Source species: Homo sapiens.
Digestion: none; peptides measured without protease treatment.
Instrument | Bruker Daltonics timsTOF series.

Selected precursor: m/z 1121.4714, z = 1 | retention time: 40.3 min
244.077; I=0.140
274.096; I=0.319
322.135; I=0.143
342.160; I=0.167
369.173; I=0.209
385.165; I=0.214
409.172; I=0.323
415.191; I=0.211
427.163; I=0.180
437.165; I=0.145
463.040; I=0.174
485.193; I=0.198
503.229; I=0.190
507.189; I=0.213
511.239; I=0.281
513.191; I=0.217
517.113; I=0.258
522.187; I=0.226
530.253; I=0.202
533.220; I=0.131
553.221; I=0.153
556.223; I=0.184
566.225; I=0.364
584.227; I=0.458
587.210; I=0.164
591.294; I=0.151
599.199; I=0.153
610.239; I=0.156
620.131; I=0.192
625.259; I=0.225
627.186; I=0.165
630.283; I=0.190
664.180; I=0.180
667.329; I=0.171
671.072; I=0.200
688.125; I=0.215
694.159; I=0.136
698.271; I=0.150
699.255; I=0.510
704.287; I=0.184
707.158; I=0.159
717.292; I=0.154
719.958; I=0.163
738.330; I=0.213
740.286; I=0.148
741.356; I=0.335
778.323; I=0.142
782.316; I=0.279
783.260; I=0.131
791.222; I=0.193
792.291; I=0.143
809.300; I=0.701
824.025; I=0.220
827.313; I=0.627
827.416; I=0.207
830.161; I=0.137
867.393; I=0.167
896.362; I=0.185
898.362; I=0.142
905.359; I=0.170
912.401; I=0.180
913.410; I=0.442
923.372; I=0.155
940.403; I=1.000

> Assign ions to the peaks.
274.096 [b3] | 437.165 [b4] | 584.227 [b5] | 699.255 [b6] | 827.313 [b7] | 940.403 [b8] | 566.225 [b5-H2O] | 809.300 [b7-H2O] | 923.372 [b8-NH3] | 409.172 [a4] | 912.401 [a8] | 513.191 [int. SDYF]

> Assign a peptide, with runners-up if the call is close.
ASDYFDQLY
How sure: high, 99%
Other candidates: none in contention

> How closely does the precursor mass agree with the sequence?
m/z calculated: 1121.4786. Resulting error: -6.4 ppm.

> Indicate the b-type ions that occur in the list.
b3, b4, b5, b6, b7 and b8.

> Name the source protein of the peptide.
Glutamine--tRNA ligase (QARS1, P47897), residues 335 to 343.

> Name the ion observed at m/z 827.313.
m/z 827.313, ion b7, the first 7 residues (ASDYFDQ), charge 1+.